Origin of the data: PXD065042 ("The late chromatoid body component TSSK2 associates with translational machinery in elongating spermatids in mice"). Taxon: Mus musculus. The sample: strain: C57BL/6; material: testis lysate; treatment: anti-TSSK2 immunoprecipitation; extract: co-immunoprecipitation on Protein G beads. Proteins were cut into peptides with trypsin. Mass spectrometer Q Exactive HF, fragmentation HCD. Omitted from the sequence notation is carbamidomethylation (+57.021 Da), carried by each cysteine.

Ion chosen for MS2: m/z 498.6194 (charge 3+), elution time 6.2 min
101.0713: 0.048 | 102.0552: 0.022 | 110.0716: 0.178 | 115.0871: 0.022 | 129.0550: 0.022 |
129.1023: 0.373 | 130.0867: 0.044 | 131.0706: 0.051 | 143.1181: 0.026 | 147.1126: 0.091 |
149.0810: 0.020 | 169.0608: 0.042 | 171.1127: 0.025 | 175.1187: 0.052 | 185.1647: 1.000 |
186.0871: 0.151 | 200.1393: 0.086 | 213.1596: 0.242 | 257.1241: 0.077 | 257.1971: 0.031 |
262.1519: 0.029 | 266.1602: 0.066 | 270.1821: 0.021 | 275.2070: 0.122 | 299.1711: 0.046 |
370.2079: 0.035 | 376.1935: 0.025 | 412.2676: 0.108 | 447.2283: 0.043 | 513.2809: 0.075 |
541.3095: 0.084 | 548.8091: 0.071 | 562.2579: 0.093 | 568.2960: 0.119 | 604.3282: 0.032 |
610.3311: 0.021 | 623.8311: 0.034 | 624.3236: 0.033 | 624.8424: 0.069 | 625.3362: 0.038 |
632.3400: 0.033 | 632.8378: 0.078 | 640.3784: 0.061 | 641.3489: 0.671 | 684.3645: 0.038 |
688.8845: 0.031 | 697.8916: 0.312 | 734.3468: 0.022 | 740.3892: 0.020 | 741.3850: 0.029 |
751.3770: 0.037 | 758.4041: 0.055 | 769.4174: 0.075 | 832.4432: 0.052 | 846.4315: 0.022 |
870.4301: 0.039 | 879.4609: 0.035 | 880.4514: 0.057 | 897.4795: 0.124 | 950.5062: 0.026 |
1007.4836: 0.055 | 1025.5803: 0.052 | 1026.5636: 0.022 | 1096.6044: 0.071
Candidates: {"VLGQAKQEVEHKK": "confident, 99%"}
Modifications: none
Elemental formula: C65H112N20O20
Calculated mass: 1492.8362 Da
Error: +0.1 ppm
Matched intensity: 80%
Cleavages seen: 12 of 12
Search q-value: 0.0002
Source protein: Myosin-11 (Myh11, O08638)
Measured neutral mass: 1492.836 Da
Residues whose order the peaks leave open: none
Annotation:
101.0713: 0.048 = imm. Q | 102.0552: 0.022 = imm. E | 110.0716: 0.178 = imm. H | 115.0871: 0.022 = n/a | 129.0550: 0.022 = n/a |
129.1023: 0.373 = y1-H2O+ | 130.0867: 0.044 = y1-NH3+ | 131.0706: 0.051 = n/a | 143.1181: 0.026 = internal LG-CO | 147.1126: 0.091 = y1+ |
149.0810: 0.020 = n/a | 169.0608: 0.042 = n/a | 171.1127: 0.025 = internal LG | 175.1187: 0.052 = n/a | 185.1647: 1.000 = a2+ |
186.0871: 0.151 = internal GQ | 200.1393: 0.086 = internal AK | 213.1596: 0.242 = b2+ | 257.1241: 0.077 = internal GQA | 257.1971: 0.031 = y2-H2O+ |
262.1519: 0.029 = y4-H2O++ | 266.1602: 0.066 = internal HK | 270.1821: 0.021 = b3+ | 275.2070: 0.122 = y2+ | 299.1711: 0.046 = internal LGQ |
370.2079: 0.035 = internal LGQA | 376.1935: 0.025 = n/a | 412.2676: 0.108 = y3+ | 447.2283: 0.043 = n/a | 513.2809: 0.075 = n/a |
541.3095: 0.084 = y4+ | 548.8091: 0.071 = y9++ | 562.2579: 0.093 = n/a | 568.2960: 0.119 = n/a | 604.3282: 0.032 = y10-NH3++ |
610.3311: 0.021 = b11++ | 623.8311: 0.034 = n/a | 624.3236: 0.033 = n/a | 624.8424: 0.069 = n/a | 625.3362: 0.038 = n/a |
632.3400: 0.033 = y11-H2O++ | 632.8378: 0.078 = y11-NH3++ | 640.3784: 0.061 = y5+ | 641.3489: 0.671 = y11++ | 684.3645: 0.038 = n/a |
688.8845: 0.031 = y12-H2O++ | 697.8916: 0.312 = y12++ | 734.3468: 0.022 = n/a | 740.3892: 0.020 = n/a | 741.3850: 0.029 = n/a |
751.3770: 0.037 = n/a | 758.4041: 0.055 = n/a | 769.4174: 0.075 = y6+ | 832.4432: 0.052 = n/a | 846.4315: 0.022 = n/a |
870.4301: 0.039 = n/a | 879.4609: 0.035 = y7-H2O+ | 880.4514: 0.057 = y7-NH3+ | 897.4795: 0.124 = y7+ | 950.5062: 0.026 = n/a |
1007.4836: 0.055 = n/a | 1025.5803: 0.052 = y8+ | 1026.5636: 0.022 = n/a | 1096.6044: 0.071 = y9+